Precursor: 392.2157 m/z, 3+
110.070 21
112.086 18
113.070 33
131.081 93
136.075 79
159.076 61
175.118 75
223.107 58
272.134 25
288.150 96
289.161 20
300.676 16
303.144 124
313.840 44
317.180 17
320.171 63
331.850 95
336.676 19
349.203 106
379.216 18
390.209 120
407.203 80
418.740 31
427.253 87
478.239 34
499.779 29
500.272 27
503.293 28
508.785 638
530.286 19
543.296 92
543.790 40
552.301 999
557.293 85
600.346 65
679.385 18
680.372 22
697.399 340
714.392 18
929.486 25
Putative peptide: ASYRPPLTNR
Confidence: 99%
Other contenders: n/a
PTMs: none
Mass error: -0.2 ppm
Intensity explained: 86%
Residues the ladder does not order: none
Interpreted peaks: 112.086 R-17 immonium, 131.081 a2, 136.075 Y immonium, 159.076 b2, 175.118 y1, 272.134 y2-17, 288.150 b5^2, 289.161 y2, 300.676 y5^2, 320.171 internal YR, 336.676 b6^2, 349.203 y6^2, 390.209 y3, 407.203 internal SYR, 418.740 y7-17^2, 427.253 y7^2, 478.239 b4, 499.779 y8-18^2, 500.272 y8-17^2, 503.293 y4, 508.785 y8^2, 543.296 y9-18^2, 543.790 y9-17^2, 552.301 y9^2, 600.346 y5, 679.385 y6-18, 680.372 y6-17, 697.399 y6

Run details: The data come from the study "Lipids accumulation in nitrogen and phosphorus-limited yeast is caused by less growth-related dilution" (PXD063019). Organisms in this study: Yarrowia lipolytica and Rhodotorula toruloides. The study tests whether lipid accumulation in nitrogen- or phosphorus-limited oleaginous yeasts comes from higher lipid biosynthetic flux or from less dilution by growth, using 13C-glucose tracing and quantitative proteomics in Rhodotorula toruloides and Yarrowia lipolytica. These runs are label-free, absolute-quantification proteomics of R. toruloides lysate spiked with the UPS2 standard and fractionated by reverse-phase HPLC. Experimental condition: strain: IFO0880; material: cells; method: label-free data-dependent acquisition, Orbitrap Fusion Lumos. The proteins were cleaved with trypsin. The experiment used HCD for fragmentation.